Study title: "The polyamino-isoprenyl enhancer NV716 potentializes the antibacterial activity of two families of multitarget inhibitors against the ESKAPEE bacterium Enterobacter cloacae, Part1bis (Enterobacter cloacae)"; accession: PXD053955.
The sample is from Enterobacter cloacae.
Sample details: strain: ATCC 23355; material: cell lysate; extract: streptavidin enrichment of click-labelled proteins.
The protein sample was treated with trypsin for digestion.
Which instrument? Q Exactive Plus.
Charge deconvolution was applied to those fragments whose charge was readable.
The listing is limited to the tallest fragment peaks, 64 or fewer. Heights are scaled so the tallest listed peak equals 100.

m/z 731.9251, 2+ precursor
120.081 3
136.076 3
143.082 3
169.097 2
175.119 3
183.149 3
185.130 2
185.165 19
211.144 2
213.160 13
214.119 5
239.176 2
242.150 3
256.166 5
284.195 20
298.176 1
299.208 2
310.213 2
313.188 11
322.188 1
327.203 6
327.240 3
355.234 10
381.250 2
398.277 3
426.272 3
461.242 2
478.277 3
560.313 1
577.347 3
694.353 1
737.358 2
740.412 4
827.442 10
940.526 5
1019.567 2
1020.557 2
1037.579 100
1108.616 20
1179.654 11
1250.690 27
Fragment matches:
120.081: immonium F
136.076: immonium Y
143.082: AA internal
169.097: AP internal
175.119: y1
183.149: PL-CO internal
185.130: IA internal
185.165: a2
211.144: PL internal
213.160: b2
214.119: AAA internal
256.166: IAA internal
284.195: b3
298.176: PLS internal
322.188: y2
327.203: IAAA internal
327.240: a4
355.234: b4
398.277: a5
426.272: b5
461.242: PLSY internal
478.277: y4
577.347: y5
740.412: y6
827.442: y7
940.526: y8
1019.567: y9-H2O
1020.557: y9-NH3
1037.579: y9
1108.616: y10
1179.654: y11
1250.690: y12
Peptide call: VIAAAPLSYVGVFR (prob. 0.99)
Formula: C70H111N17O17 | Calculated monoisotopic mass: 1461.8344 Da | Precursor error: +0.9 ppm | Explained intensity: 92% | Measured neutral mass: 1461.836 Da